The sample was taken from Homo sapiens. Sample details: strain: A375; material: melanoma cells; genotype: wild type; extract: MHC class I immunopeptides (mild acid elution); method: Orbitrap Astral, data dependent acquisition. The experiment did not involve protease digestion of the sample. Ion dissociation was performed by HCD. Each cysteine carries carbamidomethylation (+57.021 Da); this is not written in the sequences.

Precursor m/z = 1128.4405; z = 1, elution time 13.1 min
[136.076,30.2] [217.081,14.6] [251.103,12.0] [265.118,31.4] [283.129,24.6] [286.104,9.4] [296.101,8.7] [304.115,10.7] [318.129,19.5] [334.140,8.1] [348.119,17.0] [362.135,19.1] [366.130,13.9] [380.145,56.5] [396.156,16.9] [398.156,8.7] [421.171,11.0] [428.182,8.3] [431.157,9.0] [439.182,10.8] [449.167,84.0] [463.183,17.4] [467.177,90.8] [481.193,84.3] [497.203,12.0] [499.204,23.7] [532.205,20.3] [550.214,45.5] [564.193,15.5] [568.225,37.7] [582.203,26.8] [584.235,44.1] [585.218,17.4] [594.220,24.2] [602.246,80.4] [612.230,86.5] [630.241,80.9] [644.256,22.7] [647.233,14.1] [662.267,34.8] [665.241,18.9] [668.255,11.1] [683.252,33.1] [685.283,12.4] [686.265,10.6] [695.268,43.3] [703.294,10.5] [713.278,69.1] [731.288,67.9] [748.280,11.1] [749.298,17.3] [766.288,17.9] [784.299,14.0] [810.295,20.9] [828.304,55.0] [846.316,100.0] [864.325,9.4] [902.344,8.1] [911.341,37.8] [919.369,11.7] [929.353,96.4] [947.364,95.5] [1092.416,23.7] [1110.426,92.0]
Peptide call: YTDSYTDTY
Assignment confidence: confident
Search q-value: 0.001 | Protein: Protein SON (SON, P18583) | Protein positions: 1132-1140 | Protein's organism: Homo sapiens | Residues the ladder does not order: Y1-T2
What each peak is: 136.08: immonium Y; 217.08: TD internal; 251.10: SY internal; 265.12: b(2)+; 283.13: y(2)+; 286.10: TDS-H2O internal; 304.12: TDS internal; 318.13: TDT internal; 348.12: DSY-H2O internal; 366.13: DSY internal; 380.15: b(3)+; 398.16: y(3)+; 439.18: a(4)+; 449.17: b(4)-H2O+; 467.18: b(4)+; 481.19: y(4)-H2O+; 499.20: y(4)+; 602.25: a(5)+; 612.23: b(5)-H2O+; 630.24: b(5)+; 644.26: y(5)-H2O+; 662.27: y(5)+; 703.29: a(6)+; 713.28: b(6)-H2O+; 731.29: b(6)+; 749.30: y(6)+; 828.30: b(7)-H2O+; 846.32: b(7)+; 864.33: y(7)+; 919.37: a(8)+; 929.35: b(8)-H2O+; 947.36: b(8)+; 1110.43: p-H2O+